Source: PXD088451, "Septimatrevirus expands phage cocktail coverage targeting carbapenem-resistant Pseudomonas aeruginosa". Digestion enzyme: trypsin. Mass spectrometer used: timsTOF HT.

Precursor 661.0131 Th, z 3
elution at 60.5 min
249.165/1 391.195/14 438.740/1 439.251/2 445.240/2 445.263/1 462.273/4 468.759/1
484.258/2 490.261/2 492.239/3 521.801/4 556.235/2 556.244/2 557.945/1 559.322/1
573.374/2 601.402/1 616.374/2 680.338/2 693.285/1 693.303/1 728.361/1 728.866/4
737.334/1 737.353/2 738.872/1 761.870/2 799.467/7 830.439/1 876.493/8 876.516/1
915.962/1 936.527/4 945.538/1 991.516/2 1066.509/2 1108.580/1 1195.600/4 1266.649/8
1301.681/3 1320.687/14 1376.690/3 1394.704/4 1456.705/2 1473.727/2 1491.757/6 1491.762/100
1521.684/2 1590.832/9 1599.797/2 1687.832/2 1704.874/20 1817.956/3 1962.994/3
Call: YLNVPQASGDHPEITALR
Match probability: 0.99
Modified residues: none; Theoretical neutral mass: 1980.0065 Da; Cleavages seen: 11 of 17; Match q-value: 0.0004; Precursor neutral mass: 1980.017 Da; Peptide ends: one end was not made by the enzyme; Residues whose order the peaks leave open: G9-D10, P12-E13, I14-R18
Ion assignments: y(5) at 573.374; y(7) at 799.467; y(8) at 936.527; y(8)++ at 468.759; y(10) at 1108.580; y(11) at 1195.600; y(12) at 1266.649; y(13) at 1394.704; y(14) at 1491.757; y(15) at 1590.832; y(16) at 1704.874; y(17) at 1817.956; b(3) at 391.195; b(4) at 490.261; y(13)-H2O at 1376.690; y(14)-H2O at 1473.727; y(16)-NH3 at 1687.832; a(4) at 462.273; int(PQASGD) at 556.235